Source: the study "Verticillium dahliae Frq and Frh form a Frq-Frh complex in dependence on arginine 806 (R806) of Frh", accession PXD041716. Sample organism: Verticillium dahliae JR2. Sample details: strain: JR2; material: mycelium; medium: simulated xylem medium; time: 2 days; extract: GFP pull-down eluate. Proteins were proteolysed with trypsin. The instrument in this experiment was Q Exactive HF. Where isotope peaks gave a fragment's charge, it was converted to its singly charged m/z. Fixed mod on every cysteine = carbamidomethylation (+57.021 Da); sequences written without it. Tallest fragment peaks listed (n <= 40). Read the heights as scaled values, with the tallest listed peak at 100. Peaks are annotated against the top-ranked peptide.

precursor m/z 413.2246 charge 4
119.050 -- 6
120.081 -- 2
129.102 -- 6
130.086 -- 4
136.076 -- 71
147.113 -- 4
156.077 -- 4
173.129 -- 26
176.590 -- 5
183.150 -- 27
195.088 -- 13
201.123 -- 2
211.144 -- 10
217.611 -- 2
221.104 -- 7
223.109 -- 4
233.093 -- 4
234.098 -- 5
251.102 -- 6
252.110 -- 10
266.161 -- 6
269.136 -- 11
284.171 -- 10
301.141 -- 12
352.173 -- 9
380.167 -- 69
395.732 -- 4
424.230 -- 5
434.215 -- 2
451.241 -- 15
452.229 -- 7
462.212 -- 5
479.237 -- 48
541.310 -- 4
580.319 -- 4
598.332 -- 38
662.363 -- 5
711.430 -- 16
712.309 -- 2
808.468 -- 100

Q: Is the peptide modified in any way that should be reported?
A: No, none.

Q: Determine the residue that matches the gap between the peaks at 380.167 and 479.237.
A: The step is 99.070; valine (V) has residue mass 99.068 and matches it.

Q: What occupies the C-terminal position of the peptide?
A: The residue is lysine (K).

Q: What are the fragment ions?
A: 129.102 = y1-H2O; 130.086 = y1-NH3; 136.076 = immonium Y; 147.113 = y1; 173.129 = int(SI-CO); 183.150 = int(IP-CO); 195.088 = b2; 201.123 = int(SI); 211.144 = int(IP); 223.109 = int(YS-CO); 233.093 = int(YS-H2O); 234.098 = b3-H2O; 251.102 = int(YS); 252.110 = b3; 266.161 = y2-H2O; 284.171 = y2; 352.173 = a4; 380.167 = b4; 395.732 = y8-H2O^2+; 451.241 = a5; 462.212 = b5-NH3; 479.237 = b5; 541.310 = y5; 580.319 = y6-H2O; 598.332 = y6; 712.309 = b7-NH3; 808.468 = y8

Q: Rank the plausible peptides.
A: HGGQVYSIPLGGSLHK 99%